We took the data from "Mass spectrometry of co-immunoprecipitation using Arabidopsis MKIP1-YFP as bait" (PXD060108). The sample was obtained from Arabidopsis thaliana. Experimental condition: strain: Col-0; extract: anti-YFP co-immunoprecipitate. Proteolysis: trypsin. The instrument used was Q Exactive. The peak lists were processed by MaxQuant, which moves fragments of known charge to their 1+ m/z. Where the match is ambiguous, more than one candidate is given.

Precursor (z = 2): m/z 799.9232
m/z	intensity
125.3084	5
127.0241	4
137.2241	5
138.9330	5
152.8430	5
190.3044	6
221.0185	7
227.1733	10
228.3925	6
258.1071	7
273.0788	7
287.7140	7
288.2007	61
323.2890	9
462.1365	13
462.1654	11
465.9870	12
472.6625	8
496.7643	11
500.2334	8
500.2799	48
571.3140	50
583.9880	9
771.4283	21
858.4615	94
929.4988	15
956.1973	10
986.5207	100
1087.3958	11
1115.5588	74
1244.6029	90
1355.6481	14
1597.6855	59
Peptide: LLQEEGASSLAPDLR (prob. 0.99)
PTMs: none
Elemental formula: C68H115N19O25
Theoretical neutral mass: 1597.8312 Da
Error: +0.4 ppm
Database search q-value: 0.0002
Precursor neutral mass: 1597.832 Da
Peaks accounted for: {"b2": 227.17, "internal QE": 258.11, "y2": 288.20, "internal LQEE": 500.23, "y4": 500.28, "y5": 571.31, "y7": 771.43, "y8": 858.46, "y9": 929.50, "y10": 986.52, "y11": 1115.56, "y12": 1244.60}